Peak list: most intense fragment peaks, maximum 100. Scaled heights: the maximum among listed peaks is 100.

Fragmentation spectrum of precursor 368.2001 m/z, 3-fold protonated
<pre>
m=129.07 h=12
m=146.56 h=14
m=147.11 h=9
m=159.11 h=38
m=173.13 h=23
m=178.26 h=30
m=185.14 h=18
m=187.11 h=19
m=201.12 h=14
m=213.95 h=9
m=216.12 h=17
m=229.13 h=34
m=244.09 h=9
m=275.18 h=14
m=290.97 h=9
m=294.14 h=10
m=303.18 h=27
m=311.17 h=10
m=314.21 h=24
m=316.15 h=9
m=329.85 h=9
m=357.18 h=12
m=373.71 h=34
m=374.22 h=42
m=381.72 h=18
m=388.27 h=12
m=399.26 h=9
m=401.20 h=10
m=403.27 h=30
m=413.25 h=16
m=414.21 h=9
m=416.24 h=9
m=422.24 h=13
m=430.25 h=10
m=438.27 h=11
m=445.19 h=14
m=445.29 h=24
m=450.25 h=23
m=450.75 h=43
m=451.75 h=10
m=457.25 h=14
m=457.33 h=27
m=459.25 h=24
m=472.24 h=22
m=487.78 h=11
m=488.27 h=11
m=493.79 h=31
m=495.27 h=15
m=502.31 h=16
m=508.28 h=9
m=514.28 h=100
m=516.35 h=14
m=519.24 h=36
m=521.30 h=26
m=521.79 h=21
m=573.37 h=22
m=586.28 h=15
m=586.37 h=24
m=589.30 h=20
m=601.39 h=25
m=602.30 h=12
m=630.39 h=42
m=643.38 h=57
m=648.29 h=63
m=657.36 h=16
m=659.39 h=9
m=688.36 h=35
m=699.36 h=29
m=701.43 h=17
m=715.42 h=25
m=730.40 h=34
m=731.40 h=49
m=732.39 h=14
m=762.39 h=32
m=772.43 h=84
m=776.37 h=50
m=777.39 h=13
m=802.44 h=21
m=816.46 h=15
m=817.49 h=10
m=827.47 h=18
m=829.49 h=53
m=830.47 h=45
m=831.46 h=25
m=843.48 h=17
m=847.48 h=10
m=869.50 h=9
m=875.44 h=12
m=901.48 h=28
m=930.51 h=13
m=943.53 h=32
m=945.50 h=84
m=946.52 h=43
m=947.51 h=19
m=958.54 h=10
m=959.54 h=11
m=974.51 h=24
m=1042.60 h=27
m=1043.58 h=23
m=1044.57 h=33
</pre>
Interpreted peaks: b2 (244.09); b3 (357.18); y6^2 (373.71); z3 (416.24); z7^2 (422.24); y7^2 (430.25); c5 (589.30); z5 (643.38); y5 (659.39); c6 (688.36); z6 (730.40); z6+H (731.40); c7 (816.46); z7 (843.48); c8 (945.50); z8+H (958.54); z8+H M+1 (959.54)
Candidate peptides:
* ENISQVKER (99%)
Mods: none; Molecular formula: C45H79N15O17; Theoretical neutral mass: 1101.5778 Da; Mass error: +0.6 ppm; Intensity explained: 18%; Backbone bonds with an ion: 7 of 8; Organism: Homo sapiens; Precursor neutral mass: 1101.578 Da

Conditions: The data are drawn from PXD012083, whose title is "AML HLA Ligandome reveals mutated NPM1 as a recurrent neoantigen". Species sampled: Homo sapiens. The sample: clinical group: acute myeloid leukemia; extract: HLA-bound peptides (immunoprecipitation). Prep note: protease digestion skipped. Fragmentation method: EThcD.